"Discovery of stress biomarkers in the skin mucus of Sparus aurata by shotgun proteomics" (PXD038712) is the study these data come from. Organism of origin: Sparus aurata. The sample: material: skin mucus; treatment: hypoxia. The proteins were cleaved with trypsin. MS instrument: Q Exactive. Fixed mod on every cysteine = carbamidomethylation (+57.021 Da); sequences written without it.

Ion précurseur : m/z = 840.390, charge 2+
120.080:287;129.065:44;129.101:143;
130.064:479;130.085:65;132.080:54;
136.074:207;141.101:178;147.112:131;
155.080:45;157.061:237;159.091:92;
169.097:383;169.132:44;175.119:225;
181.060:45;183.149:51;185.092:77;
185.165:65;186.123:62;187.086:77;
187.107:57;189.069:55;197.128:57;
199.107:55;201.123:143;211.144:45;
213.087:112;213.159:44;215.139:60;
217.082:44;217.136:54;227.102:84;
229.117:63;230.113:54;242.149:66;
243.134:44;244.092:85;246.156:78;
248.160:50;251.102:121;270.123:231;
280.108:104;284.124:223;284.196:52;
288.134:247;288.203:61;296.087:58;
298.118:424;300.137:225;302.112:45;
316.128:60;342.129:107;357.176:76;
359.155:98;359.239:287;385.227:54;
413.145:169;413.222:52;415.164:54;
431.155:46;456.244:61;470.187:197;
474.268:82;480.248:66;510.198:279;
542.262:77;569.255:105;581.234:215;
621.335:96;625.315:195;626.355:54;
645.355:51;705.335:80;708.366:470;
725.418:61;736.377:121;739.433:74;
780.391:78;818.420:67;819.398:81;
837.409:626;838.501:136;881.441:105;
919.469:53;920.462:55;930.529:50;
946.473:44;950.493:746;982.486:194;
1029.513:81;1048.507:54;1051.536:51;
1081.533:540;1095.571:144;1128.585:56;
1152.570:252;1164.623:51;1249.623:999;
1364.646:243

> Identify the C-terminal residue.
It is arginine (R).

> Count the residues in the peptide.
The peptide is 14 residues long.

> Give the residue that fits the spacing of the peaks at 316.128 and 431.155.
Observed difference: 115.027. Matching residue: aspartate (D). Residue mass: 115.027.

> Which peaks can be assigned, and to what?
120.080 is immonium F | 141.101 is int PA-CO | 159.091 is immonium W | 169.097 is int PA | 175.119 is y1 | 185.092 is int DP-CO | 201.123 is int DI-CO | 213.087 is int DP | 215.139 is int LE-CO | 217.082 is int ES | 229.117 is int DI | 243.134 is int LE | 246.156 is y2 | 284.124 is int DPA | 288.134 is a2 | 298.118 is b2-H2O | 300.137 is int PAM | 302.112 is int WD | 316.128 is b2 | 359.239 is y3 | 413.145 is b3-H2O | 413.222 is int PAML | 415.164 is int DPAM | 431.155 is b3 | 474.268 is y4 | 510.198 is b4-H2O | 542.262 is int PAMLE | 581.234 is b5-H2O | 621.335 is y5 | 625.315 is y11++ | 708.366 is y6 | 819.398 is y7-H2O | 837.409 is y7 | 950.493 is y8 | 1081.533 is y9 | 1152.570 is y10 | 1249.623 is y11 | 1364.646 is y12

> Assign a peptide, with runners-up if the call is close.
1. EWDPAMLESFDIAR (confidence 0.99)

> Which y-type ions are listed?
y1, y2, y3, y4, y5, y6, y7, y8, y9, y10, y11 and y12.

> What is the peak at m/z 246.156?
The signal at m/z 246.156 corresponds to y2, namely the last 2 residues (AR), charge 1+.

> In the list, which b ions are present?
b2 and b3.

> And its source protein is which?
START domain-containing protein 10 (stard14, A0A671UNT3), residues 82 to 95.